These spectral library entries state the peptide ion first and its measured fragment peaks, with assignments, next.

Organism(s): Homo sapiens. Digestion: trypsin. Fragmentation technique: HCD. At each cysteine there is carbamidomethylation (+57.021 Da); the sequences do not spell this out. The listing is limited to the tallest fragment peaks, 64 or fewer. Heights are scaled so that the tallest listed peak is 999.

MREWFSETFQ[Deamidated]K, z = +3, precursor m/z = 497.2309
101.071,43;
102.055,105 imm. E;
103.055,39;
104.053,70 imm. M;
110.072,79;
120.081,999 imm. F;
129.102,156 y1-H2O;
130.065,205;
130.086,109 y1-NH3;
136.076,99;
147.113,217 y1;
159.092,129 imm. W;
173.128,62;
175.119,45;
185.165,48;
189.087,78 internal SE-CO;
193.130,85;
197.129,64;
199.180,73;
200.139,90;
201.123,34;
217.082,88 internal SE;
221.128,62 internal TF-CO;
228.134,51;
232.112,180;
240.134,35;
244.112,100;
244.165,77;
249.123,60 internal TF;
258.145,142 y2-H2O;
271.122,73 b2-NH3;
276.155,153 y2;
277.118,33 internal FQ[Deamidated];
288.141,189;
300.119,47 internal SET-H2O;
301.187,71;
318.130,59 internal SET;
339.165,57;
340.150,37;
341.218,221;
361.675,189 y6-H2O^2+;
378.166,37 internal ETF;
417.192,132 b3;
419.190,47 b6^2+;
423.224,132 y3;
434.218,87;
472.230,37 internal REW;
491.239,115;
524.272,250 y4;
527.298,61;
575.277,146 a4;
593.286,42;
603.271,382 b4;
621.282,70;
635.303,65 y5-H2O;
653.315,136 y5;
722.342,157 y6-H2O;
740.346,438 y6;
750.339,178 b5;
766.413,33;
767.375,82;
794.390,40;
819.361,41 b6-H2O;
837.373,44 b6
Probability: 0.99

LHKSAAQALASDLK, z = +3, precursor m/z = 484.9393
110.071,231 imm. H;
129.101,653 y1-H2O;
130.085,209 y1-NH3;
136.074,123;
145.096,89;
147.111,440 y1;
157.132,316 internal AL-CO;
166.060,61;
173.091,148;
175.118,100;
185.127,254 internal AL;
200.102,56 internal AQ;
201.122,92;
204.132,134;
223.153,49 a2;
234.120,185;
240.132,59;
242.184,94 y2-H2O;
249.157,101;
251.148,474 b2;
256.090,58 internal ASD-H2O;
258.143,115 y5-H2O^2+;
260.195,999 y2;
266.159,48 internal HK;
274.101,137 internal ASD;
313.190,53;
338.179,156;
340.194,56;
346.195,46;
348.707,113;
360.194,48 b7-NH3^2+;
369.220,157;
372.708,48;
375.223,55 y3;
381.713,57;
382.212,94;
387.185,132 internal LASD;
395.217,127 b8-H2O^2+;
404.223,93 b8^2+;
417.233,51;
430.225,87;
437.980,49;
462.252,260 y4;
468.244,126;
482.305,227;
500.270,60;
519.299,56 b5-H2O;
533.288,707 y5;
547.265,46;
582.280,88;
597.326,128;
608.349,96 b6;
630.325,46;
646.372,414 y6;
648.343,150;
654.322,58;
700.343,152;
717.409,459 y7;
719.391,101;
783.366,117;
799.399,59;
807.448,53 b8;
828.441,50 y8-NH3;
943.474,49
Probability: 0.99